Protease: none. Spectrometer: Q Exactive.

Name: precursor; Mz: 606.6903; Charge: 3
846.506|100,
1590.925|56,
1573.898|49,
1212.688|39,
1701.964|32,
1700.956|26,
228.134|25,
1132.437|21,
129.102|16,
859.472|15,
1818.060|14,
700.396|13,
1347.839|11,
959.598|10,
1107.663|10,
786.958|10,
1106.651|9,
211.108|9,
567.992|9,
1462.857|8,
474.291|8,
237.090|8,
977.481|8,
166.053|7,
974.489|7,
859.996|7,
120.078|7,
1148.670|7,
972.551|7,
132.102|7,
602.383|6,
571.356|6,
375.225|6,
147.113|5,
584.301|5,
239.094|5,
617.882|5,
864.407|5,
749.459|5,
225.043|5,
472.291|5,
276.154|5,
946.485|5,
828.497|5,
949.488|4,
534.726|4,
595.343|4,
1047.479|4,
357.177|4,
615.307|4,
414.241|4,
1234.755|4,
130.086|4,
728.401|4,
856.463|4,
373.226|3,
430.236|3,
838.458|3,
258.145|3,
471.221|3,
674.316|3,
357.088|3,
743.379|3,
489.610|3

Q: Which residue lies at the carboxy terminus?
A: K, that is, lysine.

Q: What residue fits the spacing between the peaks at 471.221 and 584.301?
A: Delta = 113.080; match: leucine or isoleucine (L/I) (residue mass 113.084).

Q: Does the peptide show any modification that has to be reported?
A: None.

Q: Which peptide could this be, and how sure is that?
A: VQQDIKFLPFKVVEK [0.99]

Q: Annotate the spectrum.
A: {"120.08": "immonium F", "129.10": "y1-H2O", "130.09": "y1-NH3", "147.11": "y1", "211.11": "b2-NH3", "228.13": "b2", "258.15": "y2-H2O", "276.15": "y2", "357.18": "QDI internal", "373.23": "PFK internal", "375.23": "y3", "430.24": "b7²⁺", "471.22": "b4", "472.29": "PFKV internal", "474.29": "y4", "571.36": "PFKVV internal", "584.30": "b5", "602.38": "y5", "617.88": "y10²⁺", "749.46": "y6", "786.96": "y13-H2O²⁺", "828.50": "y7-H2O", "846.51": "y7", "859.47": "b7", "860.00": "y14²⁺", "959.60": "y8", "972.55": "b8", "1106.65": "y9", "1107.66": "y9 M+1", "1234.76": "y10", "1347.84": "y11", "1462.86": "y12", "1573.90": "y13-NH3", "1590.93": "y13", "1700.96": "y14-H2O", "1701.96": "y14-NH3", "1818.06": "parent"}